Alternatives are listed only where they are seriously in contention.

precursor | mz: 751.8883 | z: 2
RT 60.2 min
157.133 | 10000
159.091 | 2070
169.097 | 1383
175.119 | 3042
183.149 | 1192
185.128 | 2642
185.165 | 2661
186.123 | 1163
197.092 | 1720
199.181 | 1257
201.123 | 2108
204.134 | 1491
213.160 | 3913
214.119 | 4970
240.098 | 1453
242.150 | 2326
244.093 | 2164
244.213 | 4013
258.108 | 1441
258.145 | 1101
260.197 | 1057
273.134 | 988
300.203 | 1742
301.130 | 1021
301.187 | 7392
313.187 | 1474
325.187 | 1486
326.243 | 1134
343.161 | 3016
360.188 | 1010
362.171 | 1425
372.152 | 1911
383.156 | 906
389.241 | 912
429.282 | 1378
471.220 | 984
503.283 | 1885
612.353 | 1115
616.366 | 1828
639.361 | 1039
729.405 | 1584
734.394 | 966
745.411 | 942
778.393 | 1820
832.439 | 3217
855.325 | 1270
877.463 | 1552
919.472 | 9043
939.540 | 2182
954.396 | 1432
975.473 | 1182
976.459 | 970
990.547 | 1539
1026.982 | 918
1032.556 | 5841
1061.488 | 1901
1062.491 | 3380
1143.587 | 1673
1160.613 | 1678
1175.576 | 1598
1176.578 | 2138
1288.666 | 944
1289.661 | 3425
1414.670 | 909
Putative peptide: VNEQLSSELNELK (very strong)
Bond coverage: 10 of 12 | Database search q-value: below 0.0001 | Protein's organism: Entamoeba histolytica
Peak identities:
y2: 260.197
y3: 389.241
y4: 503.283
y5: 616.366
y6: 745.411
y7: 832.439
y8: 919.472
y9: 1032.556
y10: 1160.613
y11: 1289.661
b2: 214.119
b3: 343.161
b4: 471.220
y10-17: 1143.587
b2-17: 197.092
a2: 186.123
internal NEQ: 372.152
Further peaks fit a co-eluting peptide: AIQFSDEHGAVC(+57.02)PLNWKPGK, charge 3, m/z 752.04; its peaks: b2 185.128, y2 204.134, y3 301.187, b3 313.187, y4 429.282, y6 729.405, y8 939.540

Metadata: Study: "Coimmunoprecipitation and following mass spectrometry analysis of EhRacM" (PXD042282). Taxon: Entamoeba histolytica HM-1:IMSS. Experimental condition: strain: HM-1:IMSS; material: trophozoites; genotype: empty vector (pEhEx-HA mock); treatment: DSP crosslinking; medium: BIS medium; extract: anti-HA co-immunoprecipitation eluate. Cleavage enzyme: trypsin. Acquired on Orbitrap Fusion Lumos.